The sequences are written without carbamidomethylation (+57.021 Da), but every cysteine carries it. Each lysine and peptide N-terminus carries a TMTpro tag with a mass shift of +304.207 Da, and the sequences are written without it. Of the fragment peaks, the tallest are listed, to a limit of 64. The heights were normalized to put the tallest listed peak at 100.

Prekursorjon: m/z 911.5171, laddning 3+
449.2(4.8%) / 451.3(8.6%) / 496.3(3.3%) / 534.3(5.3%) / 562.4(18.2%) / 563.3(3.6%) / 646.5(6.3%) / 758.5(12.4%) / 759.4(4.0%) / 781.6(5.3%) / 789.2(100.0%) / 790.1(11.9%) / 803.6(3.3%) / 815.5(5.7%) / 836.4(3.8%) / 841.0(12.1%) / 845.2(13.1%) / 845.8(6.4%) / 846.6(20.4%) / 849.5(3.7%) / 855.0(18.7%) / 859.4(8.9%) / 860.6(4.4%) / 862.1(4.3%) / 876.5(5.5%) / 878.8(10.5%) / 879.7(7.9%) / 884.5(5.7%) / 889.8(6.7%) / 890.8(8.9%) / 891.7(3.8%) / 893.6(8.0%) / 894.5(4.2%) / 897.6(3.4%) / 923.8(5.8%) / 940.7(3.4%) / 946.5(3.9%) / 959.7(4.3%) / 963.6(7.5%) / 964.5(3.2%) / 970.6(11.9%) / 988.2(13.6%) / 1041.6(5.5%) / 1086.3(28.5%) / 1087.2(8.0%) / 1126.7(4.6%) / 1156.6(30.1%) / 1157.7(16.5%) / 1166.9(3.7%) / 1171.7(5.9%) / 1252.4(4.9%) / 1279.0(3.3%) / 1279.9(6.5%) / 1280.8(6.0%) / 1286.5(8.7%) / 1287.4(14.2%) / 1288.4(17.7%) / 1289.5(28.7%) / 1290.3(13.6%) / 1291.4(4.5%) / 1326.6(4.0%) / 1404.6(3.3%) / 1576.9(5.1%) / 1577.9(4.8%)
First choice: SGLPVGPEN(+0.98)GVELSKEELIR
Certainty: 0.90
Mods: deamidation on N9
Molecular formula: C108[13C]14H204N26[15N]4O39
Mass error: +1.5 ppm
Assigned peaks: y8++ at 646.5; y11 at 1576.9; y11++ at 789.2; y12++ at 846.6; y14++ at 959.7; y15++ at 988.2; y17++ at 1086.3; b2 at 449.2; b3 at 562.4; b5 at 758.5; b6 at 815.5; b8 at 1041.6; b9 at 1156.6; b19++ at 1279.9; a3 at 534.3; b3 isotope at 563.3; b5 isotope at 759.4; b9 isotope at 1157.7; y11 isotope at 1577.9

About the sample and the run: The sample under study is from Homo sapiens. Digestion protease: trypsin. Tandem mass spectra were obtained on Orbitrap Eclipse by means of CID fragmentation. Fragments were measured at unit resolution, so match them within 0.5 m/z.